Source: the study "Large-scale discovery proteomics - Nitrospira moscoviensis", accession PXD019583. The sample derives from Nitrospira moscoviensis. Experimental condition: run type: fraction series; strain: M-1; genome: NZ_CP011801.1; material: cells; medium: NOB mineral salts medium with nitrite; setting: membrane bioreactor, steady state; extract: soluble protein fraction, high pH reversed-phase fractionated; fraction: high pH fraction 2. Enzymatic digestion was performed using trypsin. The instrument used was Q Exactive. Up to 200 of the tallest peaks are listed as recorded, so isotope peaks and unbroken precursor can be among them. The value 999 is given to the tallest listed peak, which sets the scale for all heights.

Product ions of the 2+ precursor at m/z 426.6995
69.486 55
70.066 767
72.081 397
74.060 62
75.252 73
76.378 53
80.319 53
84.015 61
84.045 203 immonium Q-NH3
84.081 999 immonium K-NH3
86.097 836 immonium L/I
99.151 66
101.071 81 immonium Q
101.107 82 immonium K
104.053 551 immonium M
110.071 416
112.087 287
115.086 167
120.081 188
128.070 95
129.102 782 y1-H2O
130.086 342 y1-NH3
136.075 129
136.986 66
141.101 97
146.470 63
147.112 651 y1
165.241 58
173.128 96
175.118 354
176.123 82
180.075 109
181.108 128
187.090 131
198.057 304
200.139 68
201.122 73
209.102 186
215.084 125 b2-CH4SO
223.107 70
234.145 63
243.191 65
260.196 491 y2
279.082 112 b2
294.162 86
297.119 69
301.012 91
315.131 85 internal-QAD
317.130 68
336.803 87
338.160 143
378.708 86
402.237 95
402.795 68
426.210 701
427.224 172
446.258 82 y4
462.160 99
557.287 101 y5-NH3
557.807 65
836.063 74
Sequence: M(+15.99)MQADIK (favoured); else MM(+15.99)QADIK (outside chance)
These differ only in where the modification sits.
Taxon: Nitrospira moscoviensis
Neutral mass: 851.384 Da